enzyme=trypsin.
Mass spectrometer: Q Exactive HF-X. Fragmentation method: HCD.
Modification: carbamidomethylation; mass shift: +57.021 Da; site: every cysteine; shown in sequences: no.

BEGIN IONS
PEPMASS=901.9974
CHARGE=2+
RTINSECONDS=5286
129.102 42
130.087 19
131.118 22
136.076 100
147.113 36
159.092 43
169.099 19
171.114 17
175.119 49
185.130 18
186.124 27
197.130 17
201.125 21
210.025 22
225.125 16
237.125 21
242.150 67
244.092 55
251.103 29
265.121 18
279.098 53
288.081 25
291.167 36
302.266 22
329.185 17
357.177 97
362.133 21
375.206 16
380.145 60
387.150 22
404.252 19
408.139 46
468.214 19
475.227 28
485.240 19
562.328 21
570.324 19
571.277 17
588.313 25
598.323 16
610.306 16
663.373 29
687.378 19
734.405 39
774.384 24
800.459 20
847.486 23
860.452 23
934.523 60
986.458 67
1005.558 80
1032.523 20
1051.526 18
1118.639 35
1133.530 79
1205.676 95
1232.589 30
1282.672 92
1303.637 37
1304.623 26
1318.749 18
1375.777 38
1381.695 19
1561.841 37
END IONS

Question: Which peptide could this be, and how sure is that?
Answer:
- LQDAGLSLASLATSALGSK | confident, 99%

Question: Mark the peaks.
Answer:
147.113  y1
291.167  y3
404.252  y4
562.328  y6
663.373  y7
734.405  y8
847.486  y9
934.523  y10
1005.558  y11
1118.639  y12
1205.676  y13
1318.749  y14
1375.777  y15
1561.841  y17
242.150  b2
357.177  b3
485.240  b5
598.323  b6
129.102  y1-H2O
130.087  y1-NH3
225.125  b2-NH3
468.214  b5-NH3
329.185  a3
570.324  a6
244.092  internal DAG
Probable co-eluting peptide: GDDVLAVFPDTTSFYR, 2+, precursor 901.93. Ions: y1 175.119, b3 288.081, b4 387.150, b6 571.277, y6 774.384, y8 986.458, y9 1133.530, y10 1232.589, y11 1303.637